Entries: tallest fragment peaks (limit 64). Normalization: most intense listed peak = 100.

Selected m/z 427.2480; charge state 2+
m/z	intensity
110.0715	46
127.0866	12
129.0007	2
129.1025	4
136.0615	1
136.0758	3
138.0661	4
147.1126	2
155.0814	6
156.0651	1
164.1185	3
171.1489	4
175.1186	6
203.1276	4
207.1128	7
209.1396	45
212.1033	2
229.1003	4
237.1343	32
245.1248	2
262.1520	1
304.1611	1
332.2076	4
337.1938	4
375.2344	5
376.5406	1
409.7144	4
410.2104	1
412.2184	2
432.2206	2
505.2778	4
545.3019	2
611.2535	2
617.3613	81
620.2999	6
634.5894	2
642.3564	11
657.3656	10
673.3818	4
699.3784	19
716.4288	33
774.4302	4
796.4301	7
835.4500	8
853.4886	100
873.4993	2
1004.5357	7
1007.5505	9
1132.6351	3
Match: HVLEISR
Certainty: 99%
Intensity explained: 67% | Bond coverage: 5 of 6 | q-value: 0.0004 | Source protein: Lipopolysaccharide-responsive and beige-like anchor protein (LRBA, P50851) | Location: 1272-1278
Fragment matches:
m/z 853.4886: precursor
m/z 617.3613: y5
m/z 110.0715: immonium H
m/z 209.1396: a2
m/z 716.4288: y6
m/z 237.1343: b2
m/z 175.1186: y1
m/z 375.2344: y3
m/z 332.2076: b3-H2O
m/z 245.1248: y2-NH3
m/z 262.1520: y2

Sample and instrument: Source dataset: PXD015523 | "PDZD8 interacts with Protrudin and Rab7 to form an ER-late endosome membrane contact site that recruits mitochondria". organism=Homo sapiens. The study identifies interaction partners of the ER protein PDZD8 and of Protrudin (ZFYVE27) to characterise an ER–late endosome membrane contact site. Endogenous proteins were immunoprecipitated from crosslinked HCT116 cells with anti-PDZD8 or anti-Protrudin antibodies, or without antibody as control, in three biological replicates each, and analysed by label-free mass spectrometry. Cleavage enzyme: trypsin. Spectra were acquired on Q Exactive Plus. Fragment peaks have been charge-reduced to 1+ wherever their charge could be determined.